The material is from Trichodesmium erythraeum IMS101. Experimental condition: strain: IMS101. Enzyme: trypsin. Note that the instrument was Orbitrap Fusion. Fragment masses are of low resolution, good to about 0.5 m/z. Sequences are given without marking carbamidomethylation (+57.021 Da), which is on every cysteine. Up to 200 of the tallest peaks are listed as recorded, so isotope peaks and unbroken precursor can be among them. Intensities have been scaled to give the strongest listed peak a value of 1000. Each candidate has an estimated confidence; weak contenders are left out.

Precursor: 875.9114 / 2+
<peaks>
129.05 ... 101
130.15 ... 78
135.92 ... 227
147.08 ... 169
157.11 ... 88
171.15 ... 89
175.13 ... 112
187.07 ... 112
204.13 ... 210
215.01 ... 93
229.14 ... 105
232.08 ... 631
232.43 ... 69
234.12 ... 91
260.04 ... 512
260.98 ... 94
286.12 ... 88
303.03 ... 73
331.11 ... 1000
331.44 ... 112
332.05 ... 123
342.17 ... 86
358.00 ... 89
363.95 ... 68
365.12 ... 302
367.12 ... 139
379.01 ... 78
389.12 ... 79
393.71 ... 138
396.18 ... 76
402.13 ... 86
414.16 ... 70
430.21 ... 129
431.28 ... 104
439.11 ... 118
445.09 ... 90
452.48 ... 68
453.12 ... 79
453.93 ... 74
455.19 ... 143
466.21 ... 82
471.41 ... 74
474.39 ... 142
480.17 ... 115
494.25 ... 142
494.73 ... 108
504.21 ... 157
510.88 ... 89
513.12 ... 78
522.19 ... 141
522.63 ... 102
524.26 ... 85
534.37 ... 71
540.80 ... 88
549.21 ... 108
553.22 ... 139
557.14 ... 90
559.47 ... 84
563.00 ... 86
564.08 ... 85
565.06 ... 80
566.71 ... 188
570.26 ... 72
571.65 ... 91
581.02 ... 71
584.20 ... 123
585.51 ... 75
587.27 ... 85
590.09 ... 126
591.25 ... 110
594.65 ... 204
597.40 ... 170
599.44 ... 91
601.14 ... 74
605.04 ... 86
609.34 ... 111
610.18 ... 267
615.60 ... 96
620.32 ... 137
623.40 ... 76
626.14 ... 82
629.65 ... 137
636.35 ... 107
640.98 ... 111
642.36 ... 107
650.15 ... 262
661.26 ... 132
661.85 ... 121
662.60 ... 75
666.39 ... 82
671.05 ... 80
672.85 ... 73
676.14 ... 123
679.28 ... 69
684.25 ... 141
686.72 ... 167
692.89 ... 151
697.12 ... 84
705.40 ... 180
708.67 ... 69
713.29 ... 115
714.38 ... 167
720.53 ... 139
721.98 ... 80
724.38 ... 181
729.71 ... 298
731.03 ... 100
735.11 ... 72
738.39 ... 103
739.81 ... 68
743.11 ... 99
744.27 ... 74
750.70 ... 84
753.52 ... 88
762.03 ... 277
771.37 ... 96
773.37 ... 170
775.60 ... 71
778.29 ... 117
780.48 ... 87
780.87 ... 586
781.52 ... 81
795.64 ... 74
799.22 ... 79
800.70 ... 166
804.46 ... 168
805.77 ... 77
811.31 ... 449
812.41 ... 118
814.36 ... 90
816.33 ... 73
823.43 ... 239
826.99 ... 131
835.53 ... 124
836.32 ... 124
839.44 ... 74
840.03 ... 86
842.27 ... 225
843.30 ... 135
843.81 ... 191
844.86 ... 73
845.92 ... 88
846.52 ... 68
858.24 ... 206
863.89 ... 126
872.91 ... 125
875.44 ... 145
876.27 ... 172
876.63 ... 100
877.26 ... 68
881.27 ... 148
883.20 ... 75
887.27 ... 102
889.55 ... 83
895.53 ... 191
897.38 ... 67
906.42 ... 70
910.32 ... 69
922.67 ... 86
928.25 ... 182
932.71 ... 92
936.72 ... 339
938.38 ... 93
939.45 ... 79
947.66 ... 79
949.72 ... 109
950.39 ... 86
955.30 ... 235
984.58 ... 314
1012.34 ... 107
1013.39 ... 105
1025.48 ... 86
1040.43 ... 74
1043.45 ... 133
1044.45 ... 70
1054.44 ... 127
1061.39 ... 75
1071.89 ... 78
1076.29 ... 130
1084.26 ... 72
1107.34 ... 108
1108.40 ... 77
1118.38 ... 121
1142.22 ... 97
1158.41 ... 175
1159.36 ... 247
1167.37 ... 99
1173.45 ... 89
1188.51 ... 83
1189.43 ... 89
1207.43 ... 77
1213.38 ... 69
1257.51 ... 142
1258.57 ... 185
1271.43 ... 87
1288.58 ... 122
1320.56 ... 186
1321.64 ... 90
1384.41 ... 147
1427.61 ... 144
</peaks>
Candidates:
1. CVAVVDHM[Oxidation]VDELYGK: 99%
Modified residues: oxidation on M8
Molecular formula: C75H119N19O25S2
Share of listed intensity explained: 15%
Protein: 3-dehydroquinate synthase (Tery_2977, Q110D9)
Species: Trichodesmium erythraeum
Neutral mass: 1749.808 Da
Matched peaks:
mz,ion
129.05,y1-H2O
147.08,y1
187.07,y2-NH3
204.13,y2
232.08,a2
260.04,b2
303.03,a3
331.11,b3
367.12,y3
430.21,b4
480.17,y4
609.34,y5
724.38,y6
823.43,y7
910.32,b8-H2O
1271.43,b11